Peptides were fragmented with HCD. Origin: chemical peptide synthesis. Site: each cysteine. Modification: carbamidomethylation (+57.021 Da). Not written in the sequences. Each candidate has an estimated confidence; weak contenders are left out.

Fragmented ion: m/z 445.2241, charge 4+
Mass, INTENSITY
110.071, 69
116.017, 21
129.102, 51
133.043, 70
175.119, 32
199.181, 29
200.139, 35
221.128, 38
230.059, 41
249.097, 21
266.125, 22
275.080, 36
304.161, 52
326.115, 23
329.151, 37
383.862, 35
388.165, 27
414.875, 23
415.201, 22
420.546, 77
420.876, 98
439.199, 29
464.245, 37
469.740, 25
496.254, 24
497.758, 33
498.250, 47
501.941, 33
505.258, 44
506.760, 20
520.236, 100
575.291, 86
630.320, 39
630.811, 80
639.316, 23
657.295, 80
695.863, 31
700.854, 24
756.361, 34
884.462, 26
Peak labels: immonium H 110.071, a1 133.043, y1 175.119, int QH 266.125, b2 275.080, y2 304.161, y5 2+ 329.151, y9 3+ 383.862, b3 388.165, b7-NH3 2+ 439.199, y11 3+ 464.245, y8-H2O 2+ 497.758, y8-NH3 2+ 498.250, y12 3+ 501.941, y8 2+ 506.760, y4 520.236, y9 2+ 575.291, y10-H2O 2+ 630.320, y10-NH3 2+ 630.811, y10 2+ 639.316, y5 657.295, y11 2+ 695.863, y6 756.361, y7 884.462
Sequences that fit:
#1 CNLIQHQKVHSEER, 99%
Modifications: only the fixed ones
Precursor error: -0.9 ppm
Cleavages seen: 11 of 13